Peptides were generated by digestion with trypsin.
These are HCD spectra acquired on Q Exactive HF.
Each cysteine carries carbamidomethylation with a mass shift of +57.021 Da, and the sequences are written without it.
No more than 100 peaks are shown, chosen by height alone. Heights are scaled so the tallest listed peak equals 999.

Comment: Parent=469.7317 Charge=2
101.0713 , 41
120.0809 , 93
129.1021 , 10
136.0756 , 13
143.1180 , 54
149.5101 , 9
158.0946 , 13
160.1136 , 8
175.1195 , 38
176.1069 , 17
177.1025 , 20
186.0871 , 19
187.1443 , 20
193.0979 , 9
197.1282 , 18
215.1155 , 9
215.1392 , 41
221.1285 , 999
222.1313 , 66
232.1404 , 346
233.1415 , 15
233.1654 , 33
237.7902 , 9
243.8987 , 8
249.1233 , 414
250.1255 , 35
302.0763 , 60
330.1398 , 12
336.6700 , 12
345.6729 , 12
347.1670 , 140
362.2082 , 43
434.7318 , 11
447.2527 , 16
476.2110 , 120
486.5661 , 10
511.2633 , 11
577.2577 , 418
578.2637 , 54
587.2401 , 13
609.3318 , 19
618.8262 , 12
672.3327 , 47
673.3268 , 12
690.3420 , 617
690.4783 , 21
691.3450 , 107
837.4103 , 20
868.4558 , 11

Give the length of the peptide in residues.
Residue count: 8.

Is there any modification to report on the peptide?
Yes. Modification list: deamidation on N6.

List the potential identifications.
TFLTEN[Deamidated]GR
Conf.: 99%

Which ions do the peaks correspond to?
imm. F 120.0809; y1-NH3 158.0946; y1 175.1195; internal LT-CO 187.1443; internal LT-H2O 197.1282; y2-NH3 215.1155; internal LT 215.1392; a2 221.1285; a2 M+1 222.1313; y2 232.1404; y2 M+1 233.1415; b2 249.1233; b2 M+1 250.1255; y3-NH3 330.1398; y6-H2O++ 336.6700; y6++ 345.6729; y3 347.1670; b3 362.2082; y4 476.2110; y5 577.2577; y5 M+1 578.2637; y6-H2O 672.3327; y6 690.3420; y6 M+1 691.3450; y7 837.4103

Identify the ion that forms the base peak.
Ion a2 is the peak at m/z 221.1285: the first 2 residues (TF), charge 1+, minus CO.